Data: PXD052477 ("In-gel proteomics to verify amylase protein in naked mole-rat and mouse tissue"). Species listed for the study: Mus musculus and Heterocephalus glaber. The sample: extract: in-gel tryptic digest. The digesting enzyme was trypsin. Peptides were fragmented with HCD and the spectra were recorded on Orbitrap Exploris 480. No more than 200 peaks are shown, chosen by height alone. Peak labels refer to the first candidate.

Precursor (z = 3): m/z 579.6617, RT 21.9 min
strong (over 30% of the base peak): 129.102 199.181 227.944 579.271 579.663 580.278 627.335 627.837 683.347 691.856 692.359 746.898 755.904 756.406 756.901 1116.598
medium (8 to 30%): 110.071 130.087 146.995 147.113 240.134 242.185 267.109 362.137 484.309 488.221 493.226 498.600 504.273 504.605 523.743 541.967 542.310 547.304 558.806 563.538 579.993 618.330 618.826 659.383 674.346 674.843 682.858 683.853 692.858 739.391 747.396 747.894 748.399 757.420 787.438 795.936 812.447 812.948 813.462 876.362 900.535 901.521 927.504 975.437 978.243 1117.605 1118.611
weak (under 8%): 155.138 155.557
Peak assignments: 147.113 y1, 659.383 y5, 787.438 y6, 900.535 y7, 1116.598 y9, 558.806 y9²⁺, 627.335 y10²⁺, 691.856 y11²⁺, 755.904 y12²⁺, 504.273 y12³⁺, 812.447 y13²⁺, 541.967 y13³⁺, 795.936 b13²⁺, 129.102 y1-H2O, 130.087 y1-NH3, 618.330 y10-H2O²⁺, 618.826 y10-NH3²⁺, 683.347 y11-NH3²⁺, 746.898 y12-H2O²⁺, 199.181 a2, 579.663 prec³⁺, 242.185 int LK, 267.109 int EH, 110.071 imm. H, 504.605 y12³⁺ iso1, 579.993 prec³⁺ iso1, 627.837 y10²⁺ iso1, 683.853 y11-NH3²⁺ iso1, 692.359 y11²⁺ iso1, 692.858 y11²⁺ iso2, 747.396 y12-H2O²⁺ iso1, 747.894 y12-H2O²⁺ iso2, 748.399 y12-H2O²⁺ iso3, 756.406 y12²⁺ iso1, 812.948 y13²⁺ iso1, 1117.605 y9 iso1, 1118.611 y9 iso2
Suggested sequence: LLKEHSELQNRLEK 99%
Modifications: none
Formula: C75H129N23O24
Calculated mass: 1735.9581 Da
Bond coverage: 9 of 13
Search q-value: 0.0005
Measured neutral mass: 1735.963 Da
Residues the ladder does not order: S6-E7, N10-E13